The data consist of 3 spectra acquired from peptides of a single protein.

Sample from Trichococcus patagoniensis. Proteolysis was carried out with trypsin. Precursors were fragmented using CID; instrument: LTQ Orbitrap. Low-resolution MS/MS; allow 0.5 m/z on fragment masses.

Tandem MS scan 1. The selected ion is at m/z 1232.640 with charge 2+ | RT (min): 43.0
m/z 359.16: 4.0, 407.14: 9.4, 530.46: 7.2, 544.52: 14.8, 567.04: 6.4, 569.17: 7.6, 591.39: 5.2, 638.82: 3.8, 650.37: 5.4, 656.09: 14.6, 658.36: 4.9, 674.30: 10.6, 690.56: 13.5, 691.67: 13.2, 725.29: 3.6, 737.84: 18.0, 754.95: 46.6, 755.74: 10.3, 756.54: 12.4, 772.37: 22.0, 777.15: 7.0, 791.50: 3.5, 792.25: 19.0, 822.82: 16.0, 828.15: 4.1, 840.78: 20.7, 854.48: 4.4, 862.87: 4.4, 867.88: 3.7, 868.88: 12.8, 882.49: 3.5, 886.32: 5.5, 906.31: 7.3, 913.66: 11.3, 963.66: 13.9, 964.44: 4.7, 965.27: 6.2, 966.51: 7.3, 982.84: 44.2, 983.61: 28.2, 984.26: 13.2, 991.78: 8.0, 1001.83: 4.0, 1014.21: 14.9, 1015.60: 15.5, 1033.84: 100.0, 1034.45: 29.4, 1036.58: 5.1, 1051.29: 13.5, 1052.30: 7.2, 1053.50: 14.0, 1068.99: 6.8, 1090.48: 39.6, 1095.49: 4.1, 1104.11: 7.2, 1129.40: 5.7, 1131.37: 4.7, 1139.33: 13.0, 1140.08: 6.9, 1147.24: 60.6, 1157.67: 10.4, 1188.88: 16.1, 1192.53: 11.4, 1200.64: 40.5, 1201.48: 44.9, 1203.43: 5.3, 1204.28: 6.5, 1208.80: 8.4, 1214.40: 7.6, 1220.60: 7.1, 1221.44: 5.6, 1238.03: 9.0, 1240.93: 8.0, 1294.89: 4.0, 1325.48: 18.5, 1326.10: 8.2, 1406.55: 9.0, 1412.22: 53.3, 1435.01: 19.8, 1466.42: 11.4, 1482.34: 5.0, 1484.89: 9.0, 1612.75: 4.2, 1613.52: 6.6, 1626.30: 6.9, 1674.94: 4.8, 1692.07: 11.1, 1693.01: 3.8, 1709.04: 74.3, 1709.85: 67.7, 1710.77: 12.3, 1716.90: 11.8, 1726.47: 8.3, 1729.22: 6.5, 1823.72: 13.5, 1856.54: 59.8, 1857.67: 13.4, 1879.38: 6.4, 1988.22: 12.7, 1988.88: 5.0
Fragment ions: 359.16 = y3; 754.95 = b7; 1014.21 = y8; 1033.84 = y18++; 1090.48 = y19++; 1129.40 = y9; 1139.33 = b11; 1147.24 = y20++; 1325.48 = y11; 1412.22 = y12; 1466.42 = y13-NH3; 1856.54 = y16; 1857.67 = y16 isotope; 1988.88 = b18-H2O
Candidate peptides:
* VANLPIM(+15.99)PEASVPDEIWQVDPK 99%

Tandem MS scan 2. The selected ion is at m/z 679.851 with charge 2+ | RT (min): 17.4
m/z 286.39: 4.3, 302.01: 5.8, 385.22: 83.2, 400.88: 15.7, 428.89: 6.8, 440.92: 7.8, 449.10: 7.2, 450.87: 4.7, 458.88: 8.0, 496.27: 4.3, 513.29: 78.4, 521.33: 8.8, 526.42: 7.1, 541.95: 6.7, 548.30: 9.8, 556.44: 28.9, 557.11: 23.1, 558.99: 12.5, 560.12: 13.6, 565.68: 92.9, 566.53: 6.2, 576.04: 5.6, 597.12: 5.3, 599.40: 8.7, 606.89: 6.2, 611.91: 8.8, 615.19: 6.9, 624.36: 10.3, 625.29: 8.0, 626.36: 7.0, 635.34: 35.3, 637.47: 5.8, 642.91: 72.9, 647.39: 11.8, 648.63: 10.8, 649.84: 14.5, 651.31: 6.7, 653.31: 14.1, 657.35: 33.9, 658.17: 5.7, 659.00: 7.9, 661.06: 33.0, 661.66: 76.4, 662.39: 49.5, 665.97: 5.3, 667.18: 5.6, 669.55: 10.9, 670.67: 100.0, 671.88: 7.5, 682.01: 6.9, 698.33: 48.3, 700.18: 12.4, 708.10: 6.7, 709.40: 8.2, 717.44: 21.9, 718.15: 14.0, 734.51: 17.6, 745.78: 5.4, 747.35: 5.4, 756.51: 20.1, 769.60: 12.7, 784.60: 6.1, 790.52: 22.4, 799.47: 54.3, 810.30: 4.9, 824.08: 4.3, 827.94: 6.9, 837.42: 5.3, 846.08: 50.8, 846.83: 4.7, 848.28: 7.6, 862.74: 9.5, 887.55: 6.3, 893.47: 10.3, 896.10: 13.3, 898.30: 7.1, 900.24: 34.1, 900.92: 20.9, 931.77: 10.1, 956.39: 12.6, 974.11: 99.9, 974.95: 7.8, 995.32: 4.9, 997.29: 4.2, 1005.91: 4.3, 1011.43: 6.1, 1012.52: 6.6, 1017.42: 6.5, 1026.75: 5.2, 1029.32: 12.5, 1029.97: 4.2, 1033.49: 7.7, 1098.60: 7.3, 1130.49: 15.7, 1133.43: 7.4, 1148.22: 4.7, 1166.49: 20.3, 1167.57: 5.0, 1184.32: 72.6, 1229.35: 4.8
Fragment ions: 302.01 = a3; 385.22 = y3; 496.27 = y4-NH3; 513.29 = y4; 560.12 = b5; 565.68 = y10++; 624.36 = y5-NH3; 661.06 = b6; 670.67 = precursor-H2O++; 698.33 = y6; 700.18 = b7-H2O; 718.15 = b7; 799.47 = y7; 846.08 = b8; 900.24 = y8; 956.39 = b9-H2O; 1011.43 = y9-H2O; 1012.52 = y9-NH3; 1029.32 = y9; 1130.49 = y10; 1166.49 = b11-H2O; 1184.32 = b11
Candidate peptides:
* DITETTGQQPIR 99%

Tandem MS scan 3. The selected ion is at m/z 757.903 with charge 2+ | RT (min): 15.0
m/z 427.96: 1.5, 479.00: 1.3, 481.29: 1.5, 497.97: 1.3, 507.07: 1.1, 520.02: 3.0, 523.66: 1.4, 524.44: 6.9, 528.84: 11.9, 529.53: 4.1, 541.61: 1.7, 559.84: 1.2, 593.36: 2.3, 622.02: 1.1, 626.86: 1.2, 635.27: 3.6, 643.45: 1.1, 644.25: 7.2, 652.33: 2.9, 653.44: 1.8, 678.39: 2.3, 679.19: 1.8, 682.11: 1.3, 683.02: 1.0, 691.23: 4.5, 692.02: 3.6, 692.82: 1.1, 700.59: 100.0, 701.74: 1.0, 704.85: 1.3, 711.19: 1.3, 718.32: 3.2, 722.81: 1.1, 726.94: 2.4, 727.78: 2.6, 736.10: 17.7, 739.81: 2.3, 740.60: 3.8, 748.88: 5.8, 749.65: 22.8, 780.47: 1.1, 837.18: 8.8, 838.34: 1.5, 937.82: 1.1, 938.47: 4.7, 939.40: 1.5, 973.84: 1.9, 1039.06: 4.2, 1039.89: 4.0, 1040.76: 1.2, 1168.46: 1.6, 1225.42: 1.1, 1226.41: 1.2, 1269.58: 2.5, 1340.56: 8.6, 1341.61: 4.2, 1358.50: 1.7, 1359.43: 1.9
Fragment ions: 524.44 = y4-NH3; 528.84 = y9++; 593.36 = y10++; 652.33 = y5-NH3; 700.59 = y12++; 718.32 = b7; 748.88 = precursor-H2O++; 938.47 = y8-NH3; 939.40 = y8-NH3 isotope; 1269.58 = y11-NH3; 1340.56 = b12; 1341.61 = b12 isotope
Candidate peptides:
* DITETTGQQPIRR 99%

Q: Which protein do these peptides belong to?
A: Putative pyruvate, phosphate dikinase regulatory protein (C8U37_10937, A0A2T5IKC6).

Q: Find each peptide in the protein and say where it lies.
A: DITETTGQQPIR (100-111), DITETTGQQPIRR (100-112), VANLPIMPEASVPDEIWQVDPK (174-195).

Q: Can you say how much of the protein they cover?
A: That is 35 of 278 residues, so 13%.